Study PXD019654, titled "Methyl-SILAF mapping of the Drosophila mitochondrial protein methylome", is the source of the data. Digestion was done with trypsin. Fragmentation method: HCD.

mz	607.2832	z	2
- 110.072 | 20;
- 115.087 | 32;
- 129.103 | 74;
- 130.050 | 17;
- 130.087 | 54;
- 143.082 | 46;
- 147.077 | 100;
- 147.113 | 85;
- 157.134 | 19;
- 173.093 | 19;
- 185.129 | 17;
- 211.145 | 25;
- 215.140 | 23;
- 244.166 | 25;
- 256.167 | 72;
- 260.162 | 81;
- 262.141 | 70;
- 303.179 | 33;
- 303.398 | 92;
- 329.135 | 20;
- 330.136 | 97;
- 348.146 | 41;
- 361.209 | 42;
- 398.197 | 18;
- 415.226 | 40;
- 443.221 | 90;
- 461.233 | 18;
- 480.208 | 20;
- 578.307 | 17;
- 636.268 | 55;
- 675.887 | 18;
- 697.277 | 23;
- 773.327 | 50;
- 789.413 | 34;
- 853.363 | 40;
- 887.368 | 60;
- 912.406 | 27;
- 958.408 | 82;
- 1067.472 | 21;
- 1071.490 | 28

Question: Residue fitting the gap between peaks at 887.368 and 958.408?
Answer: Gap: 71.040 | Match: alanine (A) | Residue mass: 71.037

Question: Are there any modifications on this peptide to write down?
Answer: Yes - carbamidomethylation on C7.

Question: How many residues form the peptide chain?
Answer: The peptide is 11 residues long.

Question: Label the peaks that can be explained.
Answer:
mz,ion
147.113,y(1) +K
262.141,y(2) +D
361.209,y(3) +V
636.268,y(5) +C(+57.02)D
773.327,y(6) +H
887.368,y(7) +N
958.408,y(8) +A
1071.490,y(9) +L
143.082,b(2) +AA
256.167,b(3) +L
578.307,b(6) +ANH
853.363,b(8) +C(+57.02)D
129.103,y(1)-18
130.087,y(1)-17
115.087,a(2)
157.134,int. AL-28
185.129,int. AL
110.072,immonium H

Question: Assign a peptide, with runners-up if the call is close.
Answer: AALANHC(+57.02)DVDK, probability 90%

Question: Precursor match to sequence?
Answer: Expected m/z 607.2851; deviation -3.2 ppm.